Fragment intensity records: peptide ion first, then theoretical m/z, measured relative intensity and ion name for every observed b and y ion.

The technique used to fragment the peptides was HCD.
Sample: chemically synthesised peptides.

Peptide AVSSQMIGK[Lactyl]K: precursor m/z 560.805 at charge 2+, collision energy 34
147.113: 247 "y1"
171.113: 436 "b2"
258.145: 167 "b3"
347.229: 138 "y2"
404.250: 599 "y3"
432.236: 31 "y7^2"
517.334: 305 "y4"
604.276: 41 "b6"
648.375: 351 "y5"
717.360: 28 "b7"
776.433: 118 "y6"
863.466: 228 "y7"
950.498: 1000 "y8"

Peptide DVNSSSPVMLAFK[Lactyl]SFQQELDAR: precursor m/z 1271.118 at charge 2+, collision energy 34
175.119: 200 "y1"
215.103: 225 "b2"
246.156: 1000 "y2"
329.146: 176 "b3"
361.183: 133 "y3"
416.178: 102 "b4"
474.267: 110 "y4"
603.310: 79 "y5"
731.368: 101 "y6"
859.427: 110 "y7"
1006.495: 178 "y8"
1093.527: 560 "y9"
1293.643: 324 "y10"
1440.712: 466 "y11"
1511.749: 617 "y12"
1624.833: 245 "y13"
1755.873: 187 "y14"
1854.942: 37 "y15"
1951.995: 194 "y16"

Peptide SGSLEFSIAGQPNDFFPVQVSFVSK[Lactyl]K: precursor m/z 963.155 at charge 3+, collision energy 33
147.113: 232 "y1"
232.093: 126 "b3"
345.177: 54 "b4"
347.229: 216 "y2"
434.261: 439 "y3"
533.329: 213 "y4"
595.843: 106 "y10^2"
621.288: 163 "b6"
680.398: 232 "y5"
767.430: 555 "y6"
821.404: 112 "b8"
866.498: 325 "y7"
892.441: 167 "b9"
994.557: 264 "y8"
1077.521: 133 "b11"
1093.625: 168 "y9"
1190.678: 1000 "y10"
1337.746: 198 "y11"

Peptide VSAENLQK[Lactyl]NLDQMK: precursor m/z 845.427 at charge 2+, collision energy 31
147.113: 495 "y1"
187.108: 379 "b2"
258.145: 149 "b3"
278.153: 396 "y2"
387.187: 204 "b4"
406.212: 391 "y3"
501.230: 193 "b5"
521.239: 830 "y4"
538.774: 40 "y8^2"
585.312: 7 "b10^2"
595.316: 54 "y9^2"
614.314: 234 "b6"
634.323: 401 "y5"
652.337: 27 "y10^2"
706.854: 15 "b12^2"
716.859: 14 "y11^2"
742.373: 66 "b7"
748.366: 927 "y6"
795.893: 13 "y13^2"
942.489: 44 "b8"
948.482: 1000 "y7"
1056.532: 7 "b9"
1076.541: 875 "y8"
1169.616: 13 "b10"
1189.625: 484 "y9"
1284.643: 31 "b11"
1303.667: 460 "y10"
1432.710: 214 "y11"
1503.747: 93 "y12"
1543.742: 34 "b13"

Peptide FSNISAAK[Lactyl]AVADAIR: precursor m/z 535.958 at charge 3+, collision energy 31
175.119: 274 "y1"
235.108: 62 "b2"
273.156: 51 "y5^2"
288.203: 58 "y2"
322.690: 46 "y6^2"
349.151: 135 "b3"
358.208: 9 "y7^2"
359.240: 352 "y3"
446.232: 105 "b8^2"
458.267: 92 "y8^2"
462.235: 94 "b4"
474.267: 440 "y4"
481.751: 2 "b9^2"
493.785: 32 "y9^2"
545.304: 1000 "y5"
549.267: 50 "b5"
620.304: 77 "b6"
644.373: 567 "y6"
659.836: 10 "b13^2"
691.341: 189 "b7"
715.410: 654 "y7"
891.457: 72 "b8"
915.526: 82 "y8"
962.494: 50 "b9"
986.563: 42 "y9"
1144.632: 29 "y11"
1247.627: 3 "b12"
1318.664: 1 "b13"

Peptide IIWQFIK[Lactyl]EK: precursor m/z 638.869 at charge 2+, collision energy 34
147.113: 173 "y1"
227.175: 378 "b2"
276.155: 131 "y2"
476.271: 679 "y3"
589.356: 325 "y4"
688.382: 26 "b5"
736.424: 903 "y5"
864.483: 508 "y6"
1050.562: 1000 "y7"
1163.646: 101 "y8"

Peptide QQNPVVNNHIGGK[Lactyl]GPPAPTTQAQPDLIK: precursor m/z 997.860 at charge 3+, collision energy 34
147.113: 492 "y1"
257.124: 583 "b2"
260.197: 238 "y2"
373.281: 374 "y3"
585.361: 1000 "y5"
738.906: 439 "y14^2"
784.456: 297 "y7"
1211.663: 888 "y11"
1379.753: 215 "y13"
1533.827: 217 "y15"

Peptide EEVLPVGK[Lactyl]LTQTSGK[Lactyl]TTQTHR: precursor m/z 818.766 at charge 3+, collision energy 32
175.119: 658 "y1"
259.092: 757 "b2"
358.161: 765 "b3"
413.226: 83 "y3"
471.245: 41 "b4"
519.297: 4 "b9^2"
541.284: 77 "y4"
544.278: 38 "y9^2"
568.298: 37 "b5"
594.802: 61 "y10^2"
642.332: 98 "y5"
709.355: 81 "y12^2"
727.891: 95 "b13^2"
743.379: 214 "y6"
765.897: 7 "y13^2"
865.955: 50 "y14^2"
894.466: 381 "y15^2"
943.496: 34 "y7"
944.000: 65 "y16^2"
992.527: 1000 "y17^2"
1000.517: 70 "y8"
1049.069: 152 "y18^2"
1087.549: 183 "y9"
1138.635: 6 "b10"
1188.597: 604 "y10"
1316.655: 99 "y11"
1417.703: 135 "y12"
1530.787: 85 "y13"
1787.925: 6 "y15"

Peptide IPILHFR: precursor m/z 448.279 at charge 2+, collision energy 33
175.119: 560 "y1"
211.144: 382 "b2"
286.669: 58 "y4^2"
322.187: 140 "y2"
324.228: 51 "b3"
343.211: 47 "y5^2"
391.737: 528 "y6^2"
459.246: 365 "y3"
572.330: 1000 "y4"
685.414: 539 "y5"
782.467: 428 "y6"

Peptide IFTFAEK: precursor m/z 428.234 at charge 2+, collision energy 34
147.113: 465 "y1"
261.160: 193 "b2"
276.155: 515 "y2"
347.193: 835 "y3"
494.261: 522 "y4"
595.309: 1000 "y5"
742.377: 724 "y6"

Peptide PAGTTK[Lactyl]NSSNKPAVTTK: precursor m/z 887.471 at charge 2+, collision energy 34
147.113: 98 "y1"
169.097: 429 "b2"
226.119: 259 "b3"
248.160: 233 "y2"
327.166: 180 "b4"
349.208: 667 "y3"
448.277: 116 "y4"
616.366: 1000 "y6"
628.318: 97 "b12^2"
628.330: 97 "b6"
803.426: 145 "y15^2"
829.405: 124 "b8"
838.944: 163 "y16^2"
945.536: 130 "y9"
1030.480: 132 "b10"
1032.568: 450 "y10"
1146.611: 393 "y11"
1158.575: 282 "b11"
1346.727: 260 "y12"
1425.733: 151 "b14"
1447.775: 185 "y13"

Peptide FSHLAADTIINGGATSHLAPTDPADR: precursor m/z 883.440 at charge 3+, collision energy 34
175.119: 265 "y1"
372.167: 423 "b3"
458.236: 1000 "y4"
485.251: 129 "b4"
556.288: 99 "b5"
573.263: 35 "y5"
627.325: 50 "b6"
733.355: 42 "y15^2"
742.352: 60 "b7"
771.363: 359 "y7"
790.377: 86 "y16^2"
842.400: 277 "y8"
843.400: 117 "b8"
846.919: 42 "y17^2"
847.418: 69 "b17^2"
939.479: 54 "b19^2"
953.984: 41 "y19^2"
955.484: 136 "y9"
956.484: 138 "b9"
1011.498: 28 "y20^2"
1047.016: 32 "y21^2"
1069.568: 32 "b10"
1082.535: 76 "y22^2"
1092.543: 60 "y10"
1179.575: 96 "y11"
1280.623: 30 "y12"
1351.660: 35 "y13"
1408.682: 35 "y14"
1465.703: 83 "y15"
1579.746: 83 "y16"
1692.830: 52 "y17"
1693.829: 51 "b17"

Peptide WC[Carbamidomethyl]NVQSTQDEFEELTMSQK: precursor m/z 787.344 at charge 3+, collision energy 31
147.113: 762 "y1"
275.171: 103 "y2"
297.649: 70 "y5^2"
347.117: 626 "b2"
362.203: 836 "y3"
461.160: 267 "b3"
493.244: 1000 "y4"
560.229: 805 "b4"
594.292: 914 "y5"
621.290: 24 "y10^2"
678.803: 109 "y11^2"
688.287: 334 "b5"
707.376: 698 "y6"
775.319: 24 "b6"
836.418: 955 "y7"
876.367: 121 "b7"
1112.529: 840 "y9"
1241.572: 60 "y10"
1248.495: 111 "b10"
1356.599: 203 "y11"